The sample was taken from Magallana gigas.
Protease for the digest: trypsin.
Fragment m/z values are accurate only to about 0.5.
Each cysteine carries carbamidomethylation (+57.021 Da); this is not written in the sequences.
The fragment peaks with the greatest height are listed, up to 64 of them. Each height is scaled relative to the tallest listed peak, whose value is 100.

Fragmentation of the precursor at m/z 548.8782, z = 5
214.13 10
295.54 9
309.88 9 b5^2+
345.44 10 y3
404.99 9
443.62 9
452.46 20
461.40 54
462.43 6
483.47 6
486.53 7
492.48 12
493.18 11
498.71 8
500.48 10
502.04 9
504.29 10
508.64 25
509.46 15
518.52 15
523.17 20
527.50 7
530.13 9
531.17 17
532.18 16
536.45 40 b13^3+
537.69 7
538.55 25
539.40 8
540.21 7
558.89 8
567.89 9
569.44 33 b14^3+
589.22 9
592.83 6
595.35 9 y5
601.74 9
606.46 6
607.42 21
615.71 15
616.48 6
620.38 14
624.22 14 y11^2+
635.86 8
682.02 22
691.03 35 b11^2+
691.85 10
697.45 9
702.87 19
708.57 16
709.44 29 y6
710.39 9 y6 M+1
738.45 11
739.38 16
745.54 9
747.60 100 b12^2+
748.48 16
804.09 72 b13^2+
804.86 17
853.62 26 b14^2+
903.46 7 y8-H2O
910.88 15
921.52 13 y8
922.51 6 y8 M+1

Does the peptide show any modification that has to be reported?
Negative.

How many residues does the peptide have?
23 residues.

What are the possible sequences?
CKDDVFTHLYTLIVNPDNSYVVK (secure)

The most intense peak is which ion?
m/z 747.60 is assigned as b12^2+, that is, the first 12 residues (CKDDVFTHLYTL), charge 2+.

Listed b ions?
b5, b11, b12, b13 and b14.